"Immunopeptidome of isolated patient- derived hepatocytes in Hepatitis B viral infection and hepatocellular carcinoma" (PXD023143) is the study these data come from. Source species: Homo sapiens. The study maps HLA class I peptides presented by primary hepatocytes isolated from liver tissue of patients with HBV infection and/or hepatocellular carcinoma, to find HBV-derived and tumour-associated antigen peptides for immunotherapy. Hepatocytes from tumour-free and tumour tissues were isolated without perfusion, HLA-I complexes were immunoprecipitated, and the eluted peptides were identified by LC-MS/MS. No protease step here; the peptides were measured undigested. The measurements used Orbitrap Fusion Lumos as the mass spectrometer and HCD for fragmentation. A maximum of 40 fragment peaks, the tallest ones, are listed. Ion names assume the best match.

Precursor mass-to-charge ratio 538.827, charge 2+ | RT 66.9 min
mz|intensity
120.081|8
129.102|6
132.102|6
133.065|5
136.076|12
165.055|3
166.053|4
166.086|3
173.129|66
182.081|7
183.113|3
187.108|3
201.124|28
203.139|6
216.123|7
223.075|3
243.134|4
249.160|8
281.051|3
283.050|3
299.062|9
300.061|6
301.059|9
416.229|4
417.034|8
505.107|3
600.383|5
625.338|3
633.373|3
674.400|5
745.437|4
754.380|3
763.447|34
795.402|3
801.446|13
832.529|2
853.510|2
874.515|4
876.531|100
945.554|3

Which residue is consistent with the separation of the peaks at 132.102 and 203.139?
The distance between the peaks is 71.037, which fits the residue mass of alanine (A), 71.037.

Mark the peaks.
ion	m/z
y1 +L	132.102
y2 +A	203.139
y5 +RIQ	600.383
y6 +Y	763.447
y7 +I	876.531
b2 +TV	201.124
b5 +IYR	633.373
b7 +IQ	874.515
b8 +A	945.554
b2-H2O	183.113
a2	173.129
imm Y	136.076

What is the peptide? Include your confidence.
TVIYRIQAL 0.99

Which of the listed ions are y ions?
y1, y2, y5, y6 and y7.

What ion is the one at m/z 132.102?
The peak at m/z 132.102 is assigned to y1, which represents the last residue (L), charge 1+.